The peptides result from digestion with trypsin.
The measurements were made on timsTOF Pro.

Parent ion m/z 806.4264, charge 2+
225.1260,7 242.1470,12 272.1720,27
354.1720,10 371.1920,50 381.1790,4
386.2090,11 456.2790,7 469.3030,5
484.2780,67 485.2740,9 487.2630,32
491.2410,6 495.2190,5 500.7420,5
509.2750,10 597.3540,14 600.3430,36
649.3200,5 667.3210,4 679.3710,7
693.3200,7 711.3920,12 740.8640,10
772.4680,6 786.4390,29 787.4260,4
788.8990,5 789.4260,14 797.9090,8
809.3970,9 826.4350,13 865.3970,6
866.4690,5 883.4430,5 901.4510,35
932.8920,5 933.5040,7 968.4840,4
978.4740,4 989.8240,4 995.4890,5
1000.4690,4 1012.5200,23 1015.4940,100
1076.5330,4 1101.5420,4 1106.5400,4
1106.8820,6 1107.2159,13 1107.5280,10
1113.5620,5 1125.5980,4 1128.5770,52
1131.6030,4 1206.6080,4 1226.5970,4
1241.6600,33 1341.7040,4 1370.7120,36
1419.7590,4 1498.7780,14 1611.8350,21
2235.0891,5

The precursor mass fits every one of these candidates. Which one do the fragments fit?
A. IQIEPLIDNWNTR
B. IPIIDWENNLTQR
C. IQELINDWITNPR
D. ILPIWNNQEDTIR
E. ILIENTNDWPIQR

Option C: IQELINDWITNPR. The matched b and y ions number 5 for A, 1 for B, 19 for C, 1 for D and 2 for E.

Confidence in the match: 0.99
Interpreted peaks: 272.1720 is y2 | 386.2090 is y3 | 487.2630 is y4 | 600.3430 is y5 | 786.4390 is y6 | 901.4510 is y7 | 1015.4940 is y8 | 1128.5770 is y9 | 1241.6600 is y10 | 1370.7120 is y11 | 1498.7780 is y12 | 242.1470 is b2 | 371.1920 is b3 | 484.2780 is b4 | 597.3540 is b5 | 711.3920 is b6 | 826.4350 is b7 | 1012.5200 is b8 | 1125.5980 is b9 | 883.4430 is y7-H2O | 225.1260 is b2-NH3 | 354.1720 is b3-NH3 | 809.3970 is b7-NH3 | 995.4890 is b8-NH3 | 456.2790 is a4 | 797.9090 is precursor-NH3^2